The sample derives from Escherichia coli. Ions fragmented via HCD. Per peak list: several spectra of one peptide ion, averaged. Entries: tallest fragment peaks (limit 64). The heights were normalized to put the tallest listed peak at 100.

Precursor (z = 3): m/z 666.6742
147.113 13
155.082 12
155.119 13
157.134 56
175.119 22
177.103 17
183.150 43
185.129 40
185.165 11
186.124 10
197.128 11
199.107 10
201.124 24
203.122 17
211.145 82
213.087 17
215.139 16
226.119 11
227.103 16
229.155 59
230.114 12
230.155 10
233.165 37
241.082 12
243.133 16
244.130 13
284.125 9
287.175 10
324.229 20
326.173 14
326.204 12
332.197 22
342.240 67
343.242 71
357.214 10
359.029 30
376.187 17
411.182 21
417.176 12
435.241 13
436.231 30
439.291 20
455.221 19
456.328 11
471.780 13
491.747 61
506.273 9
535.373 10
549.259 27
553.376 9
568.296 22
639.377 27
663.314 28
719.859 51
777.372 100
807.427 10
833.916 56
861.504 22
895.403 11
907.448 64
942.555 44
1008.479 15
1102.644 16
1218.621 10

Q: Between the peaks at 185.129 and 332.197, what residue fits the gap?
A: A difference of 147.068 is observed; it matches phenylalanine (F), residue mass 147.068.

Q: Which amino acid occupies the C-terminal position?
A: Residue: arginine (R).

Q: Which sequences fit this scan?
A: ALFLDIIDDQRFDNFR - almost certain

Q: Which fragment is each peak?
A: 157.134 a2 | 175.119 y1 | 185.129 b2 | 332.197 b3 | 376.187 int. FLD | 436.231 y3 | 491.747 y7 2+ | 549.259 y8 2+ | 663.314 y10 2+ | 719.859 y11 2+ | 777.372 y12 2+ | 833.916 y13 2+ | 907.448 y14 2+

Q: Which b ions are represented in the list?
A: b2 and b3.

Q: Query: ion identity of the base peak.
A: m/z 777.372 is identified as y12 2+, representing the last 12 residues (DIIDDQRFDNFR), charge 2+.

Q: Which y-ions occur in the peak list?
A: y1, y3, y7, y8, y10, y11, y12, y13 and y14.

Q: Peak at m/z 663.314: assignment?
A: The ion observed at m/z 663.314 is y10 2+. It represents the last 10 residues (IDDQRFDNFR), charge 2+.